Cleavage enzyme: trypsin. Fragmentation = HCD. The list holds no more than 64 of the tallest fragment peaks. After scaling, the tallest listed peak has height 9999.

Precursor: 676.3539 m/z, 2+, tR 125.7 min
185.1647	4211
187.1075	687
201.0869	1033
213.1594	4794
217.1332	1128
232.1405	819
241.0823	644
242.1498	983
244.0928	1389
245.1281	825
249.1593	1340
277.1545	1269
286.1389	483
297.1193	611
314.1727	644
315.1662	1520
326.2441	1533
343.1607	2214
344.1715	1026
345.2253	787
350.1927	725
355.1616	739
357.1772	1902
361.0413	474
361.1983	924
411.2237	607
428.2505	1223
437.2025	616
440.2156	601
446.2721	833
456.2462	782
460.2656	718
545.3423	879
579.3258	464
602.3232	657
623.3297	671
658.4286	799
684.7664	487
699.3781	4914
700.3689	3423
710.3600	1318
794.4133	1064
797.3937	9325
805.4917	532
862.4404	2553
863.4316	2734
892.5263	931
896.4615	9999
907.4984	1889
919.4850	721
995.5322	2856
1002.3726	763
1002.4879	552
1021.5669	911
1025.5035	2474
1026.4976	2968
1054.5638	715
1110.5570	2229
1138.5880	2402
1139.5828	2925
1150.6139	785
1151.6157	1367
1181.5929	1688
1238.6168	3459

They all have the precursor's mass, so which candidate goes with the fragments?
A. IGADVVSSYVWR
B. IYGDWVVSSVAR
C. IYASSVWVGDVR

IGADVVSSYVWR, labeled A.

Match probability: 99%
Peak assignments: 242.15 [b(3)+], 244.09 [int GAD], 286.14 [int ADV], 314.17 [int DVV], 343.16 [int GADV], 344.17 [y(2)-NH3+], 357.18 [b(4)+], 361.20 [y(2)+], 428.25 [a(5)+], 437.20 [int VSSY], 456.25 [b(5)+], 460.27 [y(3)+], 623.33 [y(4)+], 710.36 [y(5)+], 797.39 [y(6)+], 896.46 [y(7)+], 995.53 [y(8)+], 1110.56 [y(9)+], 1181.59 [y(10)+], 1238.62 [y(11)+]
Probably mixed in: AEEESFLVTLGR (2+), giving 201.09 [b(2)+], 232.14 [y(2)+], 345.23 [y(3)+], 446.27 [y(4)+], 545.34 [y(5)+], 658.43 [y(6)+], 805.49 [y(7)+], 892.53 [y(8)+], 1021.57 [y(9)+], 1150.61 [y(10)+]